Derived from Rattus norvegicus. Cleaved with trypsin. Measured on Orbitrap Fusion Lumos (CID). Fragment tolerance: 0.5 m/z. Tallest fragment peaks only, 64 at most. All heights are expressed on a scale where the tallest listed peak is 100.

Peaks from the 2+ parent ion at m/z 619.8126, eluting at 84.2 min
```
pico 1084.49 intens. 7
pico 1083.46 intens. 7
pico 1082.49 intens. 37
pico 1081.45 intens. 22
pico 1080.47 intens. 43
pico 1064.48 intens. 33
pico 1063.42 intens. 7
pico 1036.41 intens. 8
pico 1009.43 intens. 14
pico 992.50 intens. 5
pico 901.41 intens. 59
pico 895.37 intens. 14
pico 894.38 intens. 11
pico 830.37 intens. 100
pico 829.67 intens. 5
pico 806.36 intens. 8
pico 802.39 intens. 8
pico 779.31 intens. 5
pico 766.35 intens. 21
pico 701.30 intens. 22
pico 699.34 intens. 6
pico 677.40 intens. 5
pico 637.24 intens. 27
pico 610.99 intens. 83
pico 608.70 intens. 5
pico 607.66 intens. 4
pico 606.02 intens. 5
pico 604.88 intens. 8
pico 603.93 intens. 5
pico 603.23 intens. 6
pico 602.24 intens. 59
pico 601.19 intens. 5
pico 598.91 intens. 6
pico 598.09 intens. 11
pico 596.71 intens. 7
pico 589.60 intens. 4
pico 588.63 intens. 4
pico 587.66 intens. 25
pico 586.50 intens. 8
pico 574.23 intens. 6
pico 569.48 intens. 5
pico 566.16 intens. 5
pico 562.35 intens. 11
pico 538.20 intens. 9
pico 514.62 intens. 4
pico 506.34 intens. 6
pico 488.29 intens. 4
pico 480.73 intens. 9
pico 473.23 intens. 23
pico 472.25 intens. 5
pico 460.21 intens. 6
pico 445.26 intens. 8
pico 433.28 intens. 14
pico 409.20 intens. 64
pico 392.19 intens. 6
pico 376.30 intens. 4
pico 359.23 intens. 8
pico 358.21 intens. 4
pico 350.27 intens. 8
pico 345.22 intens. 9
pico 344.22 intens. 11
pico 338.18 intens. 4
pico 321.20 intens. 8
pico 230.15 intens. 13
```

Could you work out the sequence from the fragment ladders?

The precursor sits at m/z 619.8126 with charge 2+, so the neutral mass is 1237.611 Da.

y series, reading in from the C-terminus, initial value water plus a proton (19.018):
y2 338.18: +319.16 = tentatively R + Y, order unknown
y3 409.20: +71.02 = A
y4 538.20: +129.00 = E
y5 637.24: +99.04 = V
y6 766.35: +129.11 = E
y7 895.37: +129.02 = E
How far from the last y ion to MH+? 343.25 = N with the terminal +229.16

b fragments, read from the N-terminus, starting with one proton (1.007):
b1 344.22: +343.21 = N with the terminal +229.16
b2 473.23: +129.01 = E
b3 602.24: +129.01 = E
b4 701.30: +99.06 = V
b5 830.37: +129.07 = E
b6 901.41: +71.04 = A
b7 1064.48: +163.07 = Y
Step from the final b ion to the whole peptide (MH+ - H2O): 156.13 = R

Peptide matched to the spectrum: [TMT6plex]-NEEVEAYR, computed mass 1237.614 Da.

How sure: high, 99%
Matched peaks: 338.18 [y2]; 409.20 [y3]; 538.20 [y4]; 637.24 [y5]; 766.35 [y6]; 895.37 [y7]; 344.22 [b1]; 473.23 [b2]; 602.24 [b3]; 701.30 [b4]; 830.37 [b5]; 901.41 [b6]; 1064.48 [b7]; 321.20 [y2-NH3]; 392.19 [y3-NH3]; 445.26 [a2]; 574.23 [a3]; 802.39 [a5]; 610.99 [p-H2O²⁺]; 603.23 [b3 13C]